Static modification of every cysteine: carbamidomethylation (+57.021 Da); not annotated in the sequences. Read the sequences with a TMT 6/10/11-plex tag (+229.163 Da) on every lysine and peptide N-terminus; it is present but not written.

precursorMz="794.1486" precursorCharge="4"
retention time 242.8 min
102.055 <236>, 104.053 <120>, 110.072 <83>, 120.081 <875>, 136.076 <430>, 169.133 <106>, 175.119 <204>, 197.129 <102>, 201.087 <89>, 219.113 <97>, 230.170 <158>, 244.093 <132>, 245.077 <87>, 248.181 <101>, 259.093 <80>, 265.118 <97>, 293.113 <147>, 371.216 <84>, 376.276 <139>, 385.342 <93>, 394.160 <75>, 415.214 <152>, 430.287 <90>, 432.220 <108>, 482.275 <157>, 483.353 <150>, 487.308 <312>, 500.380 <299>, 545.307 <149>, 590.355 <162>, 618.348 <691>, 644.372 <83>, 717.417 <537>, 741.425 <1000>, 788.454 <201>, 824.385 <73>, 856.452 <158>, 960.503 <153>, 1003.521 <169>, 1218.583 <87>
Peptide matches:
1) TVGMVAGDEETYEVFAELFDPVIQER (99%)
Chemical formula: C139[13C]4H218N31[15N]O47S
Mass error: +5.5 ppm
Explained intensity: 85%
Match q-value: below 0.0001
Source protein: Creatine kinase U-type, mitochondrial (Ckmt1, P30275)
Location: 105-130
Species: Mus musculus
Observed mass: 3172.565 Da
Order not shown by the fragments: T1-V2, G7-D8, T11-L18, Q24-E25
Peak assignments:
ion	m/z
y1+	175.119
y3+	432.220
y4+	545.307
y5+	644.372
y6+	741.425
y6++	371.216
y7+	856.452
y8+	1003.521
b2+	430.287
b3+	487.308
b4+	618.348
b5+	717.417
b6+	788.454
b8+	960.503
b10+	1218.583
a4+	590.355
int(PV-CO)	169.133
int(PV)	197.129
int(AE)	201.087
int(FA)	219.113
int(AGD)	244.093
int(DE)	245.077
int(EE)	259.093
int(TY)	265.118
int(YE)	293.113
int(ETY)	394.160
immonium E	102.055
immonium M	104.053
immonium F	120.081
immonium Y	136.076
whole tag	230.170

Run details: Sample source (organism): Mus musculus. Recorded for this sample: method: TMT labelled, phosphopeptide enrichment, LC-MS/MS. The digest was prepared with trypsin. MS/MS fragmentation: HCD.